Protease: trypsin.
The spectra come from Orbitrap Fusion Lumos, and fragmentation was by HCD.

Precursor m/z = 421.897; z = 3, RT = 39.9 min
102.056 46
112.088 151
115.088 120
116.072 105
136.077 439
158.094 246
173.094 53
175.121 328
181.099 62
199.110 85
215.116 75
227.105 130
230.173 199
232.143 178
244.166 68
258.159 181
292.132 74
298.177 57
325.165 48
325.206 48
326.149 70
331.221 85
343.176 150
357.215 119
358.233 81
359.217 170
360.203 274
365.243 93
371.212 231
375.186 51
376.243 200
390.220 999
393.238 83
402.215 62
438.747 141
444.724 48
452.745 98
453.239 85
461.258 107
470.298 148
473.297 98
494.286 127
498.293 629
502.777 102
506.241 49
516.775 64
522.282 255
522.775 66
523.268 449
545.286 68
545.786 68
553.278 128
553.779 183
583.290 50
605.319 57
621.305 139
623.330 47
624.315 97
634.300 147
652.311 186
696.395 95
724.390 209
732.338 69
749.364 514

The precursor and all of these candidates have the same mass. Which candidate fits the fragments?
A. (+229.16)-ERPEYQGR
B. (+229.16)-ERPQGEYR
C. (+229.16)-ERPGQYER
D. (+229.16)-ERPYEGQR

Option: A; peptide: (+229.16)-ERPEYQGR.

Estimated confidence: 99%
Peak identities: 102.056 imm(E); 112.088 imm(R-NH3); 136.077 imm(Y); 158.094 y1-NH3; 175.121 y1; 199.110 internal-PE-CO; 215.116 y2-NH3; 227.105 internal-PE; 230.173 whole tag; 232.143 y2; 292.132 internal-YQ; 298.177 b3-NH3++; 331.221 a1; 343.176 y3-NH3; 359.217 b1; 360.203 y3; 371.212 b4++; 375.186 y6++; 444.724 y7-NH3++; 452.745 b5++; 453.239 y7++; 498.293 b2-NH3; 506.241 y4-NH3; 516.775 b6++; 523.268 y4; 545.286 b7++; 545.786 b7++ M+1; 634.300 y5-H2O; 652.311 y5; 724.390 b4-NH3; 732.338 y6-NH3; 749.364 y6